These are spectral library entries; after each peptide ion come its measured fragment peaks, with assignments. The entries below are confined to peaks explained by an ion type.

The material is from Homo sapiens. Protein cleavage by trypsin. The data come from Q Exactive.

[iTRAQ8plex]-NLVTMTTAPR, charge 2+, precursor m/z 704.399
112.087|16% <imm(R-NH3)>;
158.092|21% <y1-NH3+>;
175.119|51% <y1+>;
255.145|69% <y2-NH3+>;
272.172|35% <y2+>;
305.210|18% <intact tag>;
419.253|100% <b1+>;
504.342|31% <a2+>;
532.337|49% <b2+>;
631.405|33% <b3+>;
676.344|21% <y6+>;
695.884|22% <parent-NH3++>;
732.453|17% <b4+>;
777.392|47% <y7+>;
876.459|45% <y8+>;
989.544|42% <y9+>
Certainty: very strong